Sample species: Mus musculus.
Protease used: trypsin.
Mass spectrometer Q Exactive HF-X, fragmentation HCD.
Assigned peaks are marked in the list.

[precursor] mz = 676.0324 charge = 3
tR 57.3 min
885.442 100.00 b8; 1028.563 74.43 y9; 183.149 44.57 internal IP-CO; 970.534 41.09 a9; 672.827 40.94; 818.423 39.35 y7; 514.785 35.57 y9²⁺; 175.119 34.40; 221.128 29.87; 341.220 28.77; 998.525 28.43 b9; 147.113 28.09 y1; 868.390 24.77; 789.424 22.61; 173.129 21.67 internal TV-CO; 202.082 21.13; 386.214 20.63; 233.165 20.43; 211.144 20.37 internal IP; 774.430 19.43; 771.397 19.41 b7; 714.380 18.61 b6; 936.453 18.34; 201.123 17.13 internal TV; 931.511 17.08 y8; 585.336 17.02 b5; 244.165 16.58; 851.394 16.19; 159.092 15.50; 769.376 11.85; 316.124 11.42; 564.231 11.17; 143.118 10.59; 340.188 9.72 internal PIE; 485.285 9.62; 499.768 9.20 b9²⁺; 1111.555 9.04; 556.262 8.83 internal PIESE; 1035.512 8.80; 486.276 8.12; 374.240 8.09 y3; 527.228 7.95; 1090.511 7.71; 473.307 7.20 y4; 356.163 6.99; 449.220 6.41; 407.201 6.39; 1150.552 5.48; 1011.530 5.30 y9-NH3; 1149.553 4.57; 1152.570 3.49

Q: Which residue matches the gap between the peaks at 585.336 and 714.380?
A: The peaks are 129.044 apart, matching glutamate (E) with residue mass 129.043.

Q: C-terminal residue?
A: Lysine, written K.

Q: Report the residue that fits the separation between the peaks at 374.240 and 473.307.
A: The gap is 99.067, which matches valine (V), residue mass 99.068.

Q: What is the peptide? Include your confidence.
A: ERTVVEGNIPIESEVNLK
Posterior probability: 99%
Alternative assignments: none

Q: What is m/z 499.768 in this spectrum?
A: What appears at m/z 499.768 is b9²⁺, namely the first 9 residues (ERTVVEGNI), charge 2+.

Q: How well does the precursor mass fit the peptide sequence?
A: The calculated m/z comes out at 676.0320, for an error of +0.6 ppm.